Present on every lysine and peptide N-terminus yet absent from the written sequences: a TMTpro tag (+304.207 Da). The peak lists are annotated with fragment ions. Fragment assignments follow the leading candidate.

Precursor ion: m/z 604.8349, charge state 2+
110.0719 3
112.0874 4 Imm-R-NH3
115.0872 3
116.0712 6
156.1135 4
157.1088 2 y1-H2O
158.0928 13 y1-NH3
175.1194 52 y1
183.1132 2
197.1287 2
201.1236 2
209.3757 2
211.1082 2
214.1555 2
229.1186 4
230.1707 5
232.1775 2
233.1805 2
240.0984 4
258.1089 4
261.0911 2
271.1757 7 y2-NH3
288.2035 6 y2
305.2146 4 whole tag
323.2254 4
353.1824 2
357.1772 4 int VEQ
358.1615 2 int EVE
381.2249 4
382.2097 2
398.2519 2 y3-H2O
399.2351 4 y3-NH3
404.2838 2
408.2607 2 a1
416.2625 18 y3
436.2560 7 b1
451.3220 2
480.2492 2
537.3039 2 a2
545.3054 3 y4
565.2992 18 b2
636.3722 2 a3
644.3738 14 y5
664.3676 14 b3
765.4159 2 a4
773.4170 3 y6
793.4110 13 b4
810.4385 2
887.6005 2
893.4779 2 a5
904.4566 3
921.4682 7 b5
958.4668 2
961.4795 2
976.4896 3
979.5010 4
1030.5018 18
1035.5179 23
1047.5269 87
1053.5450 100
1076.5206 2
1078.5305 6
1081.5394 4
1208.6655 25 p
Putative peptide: MEVEQLR
Conf.: almost certain
Mods: only the fixed ones | Elemental formula: C45[13C]7H90N12[15N]2O16S | Calculated monoisotopic mass: 1207.6555 Da | Mass error: -0.2 ppm | Backbone bonds with an ion: 6 of 6 | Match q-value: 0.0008 | Protein: Guanine nucleotide-binding protein G(I)/G(S)/G(O) subunit gamma-11 (GNG11, P61952) | Location: 17-23 | Species: Homo sapiens | Neutral mass: 1207.655 Da | Order not shown by the fragments: none

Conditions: Sample origin: Homo sapiens. The enzyme used for digestion was trypsin. Data acquired on Q Exactive HF-X. Note that fragments of known charge are reported as if singly charged.